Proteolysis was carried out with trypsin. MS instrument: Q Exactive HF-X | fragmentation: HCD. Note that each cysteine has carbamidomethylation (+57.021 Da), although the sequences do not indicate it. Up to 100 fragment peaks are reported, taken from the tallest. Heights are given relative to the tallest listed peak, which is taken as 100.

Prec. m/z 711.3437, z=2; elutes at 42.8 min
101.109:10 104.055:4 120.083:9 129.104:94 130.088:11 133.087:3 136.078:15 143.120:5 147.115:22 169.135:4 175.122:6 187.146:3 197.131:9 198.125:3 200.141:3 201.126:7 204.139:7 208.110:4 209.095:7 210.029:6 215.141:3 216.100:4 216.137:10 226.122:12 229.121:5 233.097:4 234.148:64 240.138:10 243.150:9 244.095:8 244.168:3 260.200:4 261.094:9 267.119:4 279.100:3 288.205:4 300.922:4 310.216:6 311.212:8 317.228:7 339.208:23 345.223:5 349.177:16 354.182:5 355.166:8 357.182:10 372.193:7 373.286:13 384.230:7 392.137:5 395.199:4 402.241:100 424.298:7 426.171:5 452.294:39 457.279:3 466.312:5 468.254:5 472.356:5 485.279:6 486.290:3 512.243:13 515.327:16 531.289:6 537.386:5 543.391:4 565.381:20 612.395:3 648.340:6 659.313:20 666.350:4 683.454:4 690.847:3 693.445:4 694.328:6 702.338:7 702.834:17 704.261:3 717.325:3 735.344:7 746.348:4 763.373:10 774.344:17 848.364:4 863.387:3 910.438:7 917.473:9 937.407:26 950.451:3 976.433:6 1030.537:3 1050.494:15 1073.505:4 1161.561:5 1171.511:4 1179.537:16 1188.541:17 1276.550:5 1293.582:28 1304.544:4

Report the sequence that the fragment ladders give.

With m/z 711.3437 and charge 2+, the precursor has a neutral mass of 1420.673 Da.

Stepping through the y ions from the C-terminus, beginning from water plus a proton (19.018):
y1 147.115: +128.097 = K
y2 234.148: +87.033 = S
y3 349.177: +115.029 = D
y4 512.243: +163.066 = Y
y5 659.313: +147.070 = F
y6 774.344: +115.031 = D
y7 937.407: +163.063 = Y
y8 1050.494: +113.087 = L/I
y9 1179.537: +129.043 = E
y10 1293.582: +114.045 = N
Taking the last y ion from MH+ leaves 128.10 = K

b series, N-terminal residue first, counted from a proton (1.007):
b2 243.150: +242.143 = possibly E + L/I, or K + N
b3 372.193: +129.043 = E
b4 485.279: +113.086 = L/I
b5 648.340: +163.061 = Y
b6 763.373: +115.033 = D
b7 910.438: +147.065 = F
b8 1073.505: +163.067 = Y
b9 1188.541: +115.036 = D
MH+ minus water minus the last b ion: 215.13 = possibly K + S

Sequence matched: KNELYDFYDSK (theoretical mass 1420.651 Da). The steps do not tell L from I, so the letters chosen there are not shown by the ladders.

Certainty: confident
Fragment annotation:
m/z 101.11: a1
m/z 120.08: imm(F)
m/z 129.10: y1-H2O
m/z 130.09: y1-NH3
m/z 136.08: imm(Y)
m/z 147.12: y1
m/z 216.14: y2-H2O
m/z 226.12: b2-NH3
m/z 234.15: y2
m/z 243.15: b2
m/z 349.18: y3
m/z 354.18: b3-H2O
m/z 355.17: b3-NH3
m/z 357.18: internal-NEL
m/z 372.19: b3
m/z 426.17: internal-YDF
m/z 468.25: b4-NH3
m/z 485.28: b4
m/z 512.24: y4
m/z 648.34: b5
m/z 659.31: y5
m/z 702.34: precursor-H2O^2
m/z 702.83: precursor-NH3^2
m/z 746.35: b6-NH3
m/z 763.37: b6
m/z 774.34: y6
m/z 910.44: b7
m/z 937.41: y7
m/z 1050.49: y8
m/z 1073.51: b8
m/z 1171.51: b9-NH3
m/z 1179.54: y9
m/z 1188.54: b9
m/z 1276.55: y10-NH3
m/z 1293.58: y10